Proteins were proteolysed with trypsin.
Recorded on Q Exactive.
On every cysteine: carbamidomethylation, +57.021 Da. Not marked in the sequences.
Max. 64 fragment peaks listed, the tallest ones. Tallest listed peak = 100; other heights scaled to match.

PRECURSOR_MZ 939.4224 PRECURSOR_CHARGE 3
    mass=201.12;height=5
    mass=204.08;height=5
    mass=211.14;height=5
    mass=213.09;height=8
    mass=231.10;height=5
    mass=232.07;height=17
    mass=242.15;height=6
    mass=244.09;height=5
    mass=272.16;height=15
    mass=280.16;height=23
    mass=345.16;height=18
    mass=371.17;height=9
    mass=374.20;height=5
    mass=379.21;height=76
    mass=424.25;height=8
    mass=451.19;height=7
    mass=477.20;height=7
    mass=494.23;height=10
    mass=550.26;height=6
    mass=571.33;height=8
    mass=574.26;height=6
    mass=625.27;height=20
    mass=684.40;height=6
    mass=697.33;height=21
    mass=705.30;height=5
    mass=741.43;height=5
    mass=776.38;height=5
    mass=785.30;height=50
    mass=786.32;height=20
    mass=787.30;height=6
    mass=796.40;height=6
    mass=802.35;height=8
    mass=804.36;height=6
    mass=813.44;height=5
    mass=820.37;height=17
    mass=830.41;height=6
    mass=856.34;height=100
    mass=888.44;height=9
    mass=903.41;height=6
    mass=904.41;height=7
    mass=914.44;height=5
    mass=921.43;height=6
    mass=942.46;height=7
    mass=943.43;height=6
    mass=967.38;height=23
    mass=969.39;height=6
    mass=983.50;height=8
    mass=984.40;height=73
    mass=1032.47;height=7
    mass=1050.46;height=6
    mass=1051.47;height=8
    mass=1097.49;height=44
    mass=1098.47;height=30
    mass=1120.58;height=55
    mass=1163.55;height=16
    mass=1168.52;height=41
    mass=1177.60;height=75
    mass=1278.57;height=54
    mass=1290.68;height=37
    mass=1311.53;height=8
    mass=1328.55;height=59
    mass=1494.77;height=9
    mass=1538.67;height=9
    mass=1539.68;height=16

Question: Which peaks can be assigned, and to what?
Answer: 201.12 is internal-VT, 204.08 is internal-CA-CO, 211.14 is internal-PI, 213.09 is internal-DP, 231.10 is internal-TE, 232.07 is internal-CA, 242.15 is internal-LQ, 345.16 is internal-ICA, 371.17 is internal-PIC, 379.21 is y3, 477.20 is y4-NH3, 494.23 is y4, 574.26 is b6, 625.27 is y5, 785.30 is y6, 802.35 is b8-H2O, 820.37 is b8, 856.34 is y7, 903.41 is b9-H2O, 967.38 is y8-NH3, 984.40 is y8, 1050.46 is b10, 1097.49 is y9, 1163.55 is b11, 1168.52 is y10, 1278.57 is b12, 1311.53 is y11-NH3, 1328.55 is y11, 1538.67 is y13, 1539.68 is y13 isotope

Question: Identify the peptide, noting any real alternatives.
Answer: GLGCSVM[+15.9949]VTEIDPICALQACMDGFR - 99%

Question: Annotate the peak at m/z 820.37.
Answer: m/z 820.37 is due to b8, that is, the first 8 residues (GLGCSVMV), charge 1+.

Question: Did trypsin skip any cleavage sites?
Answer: None present.

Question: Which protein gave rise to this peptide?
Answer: Adenosylhomocysteinase (MEDL_33591, A0A8S3SIQ8), residues 255 to 279.

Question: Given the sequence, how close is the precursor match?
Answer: The computed m/z is 939.4230; the error is therefore -0.6 ppm.